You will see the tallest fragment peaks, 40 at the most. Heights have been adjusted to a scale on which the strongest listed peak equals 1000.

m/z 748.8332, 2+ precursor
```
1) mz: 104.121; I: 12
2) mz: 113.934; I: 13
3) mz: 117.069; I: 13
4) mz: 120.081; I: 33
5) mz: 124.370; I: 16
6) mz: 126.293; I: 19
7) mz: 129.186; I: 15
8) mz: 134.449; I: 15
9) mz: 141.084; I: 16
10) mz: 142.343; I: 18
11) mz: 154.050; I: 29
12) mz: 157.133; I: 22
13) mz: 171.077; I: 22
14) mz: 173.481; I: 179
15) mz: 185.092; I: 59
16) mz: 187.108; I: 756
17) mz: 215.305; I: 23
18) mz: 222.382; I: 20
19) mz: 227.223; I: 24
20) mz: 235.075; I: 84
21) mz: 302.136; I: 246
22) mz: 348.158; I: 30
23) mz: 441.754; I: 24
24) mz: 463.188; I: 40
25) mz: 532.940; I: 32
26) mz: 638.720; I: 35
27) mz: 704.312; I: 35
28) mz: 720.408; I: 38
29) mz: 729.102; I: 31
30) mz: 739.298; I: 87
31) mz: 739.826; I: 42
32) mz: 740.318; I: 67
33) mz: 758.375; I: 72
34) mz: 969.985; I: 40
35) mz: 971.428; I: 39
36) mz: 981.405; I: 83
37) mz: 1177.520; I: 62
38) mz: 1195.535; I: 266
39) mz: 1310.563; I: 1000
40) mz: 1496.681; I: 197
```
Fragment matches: 187.108 is y2 +PA, 302.136 is y3 +D, 758.375 is y7, 235.075 is b2 +SM(ox), 348.158 is b3 +L, 463.188 is b4 +D, 739.298 is b6 +FE, 981.405 is b8 +NQ, 1195.535 is b10 +TL, 1310.563 is b11 +D, 171.077 is b2-CH4SO, 1177.520 is b10-H2O, 739.826 is p-H2O^2+, 740.318 is p-NH3^2+, 120.081 is imm F
Top hit: SM(ox)LDFENQTLDPA
Estimated probability: 99%
Alternative assignments: -
Modified residues: oxidation on M2 | Elemental formula: C63H97N15O25S | Monoisotopic mass: 1495.6501 Da | Precursor mass error: +1.2 ppm | Share of listed intensity explained: 75% | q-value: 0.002 | Residues the ladder does not order: S1-M2, F5-E6, N7-Q8, T9-L10, P12-A13

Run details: Biological source: Homo sapiens. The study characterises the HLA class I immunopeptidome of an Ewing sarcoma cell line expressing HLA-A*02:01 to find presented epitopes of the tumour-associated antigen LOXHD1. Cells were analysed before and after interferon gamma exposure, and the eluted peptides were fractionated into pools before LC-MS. Recorded for this sample: run type: fraction series; strain: SK-N-MC expressing HLA-A*02:01; material: cells; health: Ewing sarcoma; treatment: untreated; extract: HLA class I peptides (bb7.2 immunoprecipitation); fraction: 4. Measurement was carried out with no protease digestion. Measured on Orbitrap Fusion.